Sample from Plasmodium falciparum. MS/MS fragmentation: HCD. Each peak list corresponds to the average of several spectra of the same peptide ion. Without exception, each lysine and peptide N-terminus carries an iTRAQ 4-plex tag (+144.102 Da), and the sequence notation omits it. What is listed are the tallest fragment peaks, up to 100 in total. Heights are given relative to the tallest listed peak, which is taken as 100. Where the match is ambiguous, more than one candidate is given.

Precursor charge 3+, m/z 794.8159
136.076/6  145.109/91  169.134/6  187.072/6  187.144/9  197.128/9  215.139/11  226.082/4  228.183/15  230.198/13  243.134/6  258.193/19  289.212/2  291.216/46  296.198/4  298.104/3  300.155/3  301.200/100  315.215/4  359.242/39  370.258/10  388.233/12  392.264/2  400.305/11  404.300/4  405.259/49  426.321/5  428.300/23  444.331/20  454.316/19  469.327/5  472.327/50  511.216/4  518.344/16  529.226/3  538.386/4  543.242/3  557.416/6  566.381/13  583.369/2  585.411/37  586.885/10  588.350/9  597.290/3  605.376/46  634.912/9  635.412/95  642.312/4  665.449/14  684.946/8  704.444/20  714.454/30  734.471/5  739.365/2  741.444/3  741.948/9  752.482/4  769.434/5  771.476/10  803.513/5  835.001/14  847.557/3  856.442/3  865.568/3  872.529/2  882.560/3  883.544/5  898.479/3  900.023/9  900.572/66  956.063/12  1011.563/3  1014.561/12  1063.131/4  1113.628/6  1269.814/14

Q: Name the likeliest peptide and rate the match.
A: ITILEGENVPKPVVSINK
Assignment confidence: 0.99

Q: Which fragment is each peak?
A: 145.109: tag ion | 169.134: internal VP-CO | 187.072: internal EG | 187.144: internal TI-CO | 197.128: internal VP | 215.139: internal TI | 230.198: a1 | 243.134: internal LE | 258.193: b1 | 291.216: y1 | 296.198: internal PVV | 300.155: internal LEG | 359.242: b2 | 370.258: internal PK | 388.233: y2-NH3 | 405.259: y2 | 444.331: a3 | 454.316: b3-H2O | 469.327: internal VPK | 472.327: b3 | 518.344: y3 | 557.416: a4 | 566.381: internal VPKP | 583.369: internal NVPK | 585.411: b4 | 586.885: y8 2+ | 588.350: y4-NH3 | 605.376: y4 | 635.412: y9 2+ | 665.449: internal PKPVV | 684.946: y10 2+ | 704.444: y5 | 714.454: b5 | 741.948: b11 2+ | 752.482: internal PKPVVS | 771.476: b6 | 803.513: y6 | 835.001: y13 2+ | 882.560: y7-H2O | 883.544: y7-NH3 | 900.572: y7 | 956.063: y15 2+ | 1014.561: b8 | 1063.131: y17 2+ | 1113.628: b9 | 1269.814: y9